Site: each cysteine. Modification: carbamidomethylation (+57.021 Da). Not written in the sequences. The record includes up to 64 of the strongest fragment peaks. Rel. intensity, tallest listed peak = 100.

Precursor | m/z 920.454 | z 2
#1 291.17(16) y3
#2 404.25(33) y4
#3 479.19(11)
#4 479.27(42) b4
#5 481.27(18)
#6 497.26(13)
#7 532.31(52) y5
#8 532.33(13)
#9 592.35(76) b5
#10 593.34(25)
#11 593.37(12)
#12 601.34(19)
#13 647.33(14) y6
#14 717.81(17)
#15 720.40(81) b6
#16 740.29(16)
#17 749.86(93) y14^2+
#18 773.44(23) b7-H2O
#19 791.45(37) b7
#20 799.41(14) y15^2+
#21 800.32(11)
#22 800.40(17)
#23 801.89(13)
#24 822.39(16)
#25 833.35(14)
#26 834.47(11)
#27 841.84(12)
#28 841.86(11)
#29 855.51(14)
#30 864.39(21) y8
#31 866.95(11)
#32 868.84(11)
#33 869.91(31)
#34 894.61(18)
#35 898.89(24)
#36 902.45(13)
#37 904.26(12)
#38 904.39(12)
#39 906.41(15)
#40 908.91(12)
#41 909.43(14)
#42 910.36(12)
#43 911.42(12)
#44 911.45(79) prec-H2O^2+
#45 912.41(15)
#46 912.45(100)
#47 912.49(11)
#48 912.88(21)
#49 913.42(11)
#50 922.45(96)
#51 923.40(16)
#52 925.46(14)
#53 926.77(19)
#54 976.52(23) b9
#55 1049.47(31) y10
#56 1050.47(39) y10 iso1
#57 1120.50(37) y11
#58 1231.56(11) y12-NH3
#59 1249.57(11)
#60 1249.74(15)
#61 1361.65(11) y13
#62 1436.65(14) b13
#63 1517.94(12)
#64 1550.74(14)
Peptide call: EIVHLQAGQCGN[Deamidated]QIGSK
Conf.: 0.45
Could also be: EIVHIQAGQCGN[Deamidated]QIGSK, 0.45; EIVHLQAGQCGNQ[Deamidated]IGSK, 0.10
Measured neutral mass: 1838.893 Da

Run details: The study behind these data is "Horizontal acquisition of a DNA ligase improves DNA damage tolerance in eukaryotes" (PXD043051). The origin of the sample is Adineta vaga. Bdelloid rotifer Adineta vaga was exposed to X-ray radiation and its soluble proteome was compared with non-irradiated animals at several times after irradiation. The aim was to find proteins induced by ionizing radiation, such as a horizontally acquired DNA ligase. Recorded for this sample: material: whole animal soluble protein extract. The enzyme used for digestion was trypsin. MS used: timsTOF Pro.